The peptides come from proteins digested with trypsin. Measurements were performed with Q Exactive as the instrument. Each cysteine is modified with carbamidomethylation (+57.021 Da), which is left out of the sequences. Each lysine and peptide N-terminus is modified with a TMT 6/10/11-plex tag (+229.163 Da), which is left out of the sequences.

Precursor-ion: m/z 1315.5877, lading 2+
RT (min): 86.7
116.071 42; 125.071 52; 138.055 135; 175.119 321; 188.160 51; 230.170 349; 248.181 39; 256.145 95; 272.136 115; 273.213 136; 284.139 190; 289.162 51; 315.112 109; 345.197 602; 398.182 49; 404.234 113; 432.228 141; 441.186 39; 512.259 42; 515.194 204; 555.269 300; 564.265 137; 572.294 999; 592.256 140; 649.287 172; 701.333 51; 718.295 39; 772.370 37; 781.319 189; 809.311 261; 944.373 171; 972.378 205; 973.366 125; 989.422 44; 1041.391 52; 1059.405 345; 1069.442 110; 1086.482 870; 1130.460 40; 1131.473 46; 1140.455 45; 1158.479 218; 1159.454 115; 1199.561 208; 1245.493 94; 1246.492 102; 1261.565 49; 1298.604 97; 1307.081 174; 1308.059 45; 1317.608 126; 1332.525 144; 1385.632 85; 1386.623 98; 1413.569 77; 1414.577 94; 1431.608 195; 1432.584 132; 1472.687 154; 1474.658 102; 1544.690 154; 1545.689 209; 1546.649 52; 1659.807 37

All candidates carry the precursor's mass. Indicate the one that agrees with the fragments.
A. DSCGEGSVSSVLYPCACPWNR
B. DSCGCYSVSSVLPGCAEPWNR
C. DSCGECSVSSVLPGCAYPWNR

The answer is B. Matched b and y ion counts: 7 for A, 21 for B and 7 for C.

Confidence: 99%
Explained peaks:
175.12 y1
230.17 whole tag
256.15 int. PW-CO
272.14 y2-NH3
284.14 int. PW
289.16 y2
315.11 int. PGC
345.20 b1
398.18 int. PWN
404.23 a2
432.23 b2
515.19 int. PGCAE
555.27 y4-NH3
564.27 a3
572.29 y4
592.26 b3
649.29 b4
701.33 y5
772.37 y6
781.32 a5
809.31 b5
944.37 a6
972.38 b6
989.42 y8
1041.39 b7-H2O
1059.41 b7
1069.44 y9-NH3
1086.48 y9
1140.46 b8-H2O
1158.48 b8
1199.56 y10
1245.49 b9
1246.49 b9 13C
1307.08 p-NH3++
1332.53 b10
1431.61 b11
1472.69 y13
1544.69 b12
1545.69 b12 13C